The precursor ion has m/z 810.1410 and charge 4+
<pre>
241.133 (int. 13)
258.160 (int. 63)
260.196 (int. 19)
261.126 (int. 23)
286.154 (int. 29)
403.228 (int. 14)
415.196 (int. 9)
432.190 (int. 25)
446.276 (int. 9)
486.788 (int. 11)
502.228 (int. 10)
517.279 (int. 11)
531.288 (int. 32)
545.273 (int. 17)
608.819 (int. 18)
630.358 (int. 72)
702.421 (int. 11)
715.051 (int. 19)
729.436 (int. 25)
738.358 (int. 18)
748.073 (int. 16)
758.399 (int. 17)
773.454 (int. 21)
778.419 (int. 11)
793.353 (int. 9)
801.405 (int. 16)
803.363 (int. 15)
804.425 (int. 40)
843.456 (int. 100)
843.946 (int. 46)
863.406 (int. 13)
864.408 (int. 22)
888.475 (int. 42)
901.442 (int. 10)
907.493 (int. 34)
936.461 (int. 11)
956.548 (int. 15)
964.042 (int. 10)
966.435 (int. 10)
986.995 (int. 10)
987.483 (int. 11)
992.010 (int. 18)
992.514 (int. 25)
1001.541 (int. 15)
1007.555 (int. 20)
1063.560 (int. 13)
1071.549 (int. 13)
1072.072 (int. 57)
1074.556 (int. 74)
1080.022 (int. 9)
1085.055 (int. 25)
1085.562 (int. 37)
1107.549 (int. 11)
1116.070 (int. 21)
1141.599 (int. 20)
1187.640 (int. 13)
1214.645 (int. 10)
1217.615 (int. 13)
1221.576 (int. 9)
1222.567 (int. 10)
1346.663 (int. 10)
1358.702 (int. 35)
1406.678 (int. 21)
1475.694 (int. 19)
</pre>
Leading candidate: YERQPEYLDATGGTLHPYQMEGLNWLR (0.90)
Modified residues: none | Elemental formula: C145H213N39O44S | Error: -0.0 ppm | Intensity explained: 11% | Cleavages seen: 7 of 26 | Protein's organism: Homo sapiens | Measured neutral mass: 3236.535 Da
Ion assignments: 286.154 y4-NH3++, 432.190 b3-NH3, 803.363 b6, 936.461 y16++, 966.435 b7, 986.995 y17++, 1080.022 y19++, 1406.678 y11, 1475.694 b25++
Probable co-eluting peptide: SINDPEHPLTLEELNVVEQVR (3+, m/z 811.09): 531.288 y4, 630.358 y5, 793.353 b7, 956.548 y8, 1214.645 y10, 1217.615 b11, 1346.663 b12

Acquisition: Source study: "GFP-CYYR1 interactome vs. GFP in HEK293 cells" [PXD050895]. Sample from Homo sapiens. Sample details: strain: HEK293; material: cell lysate; extract: GFP-Trap affinity pull-down. Proteins were cut into peptides with trypsin. Fragmentation by HCD; spectra measured on Q Exactive HF-X.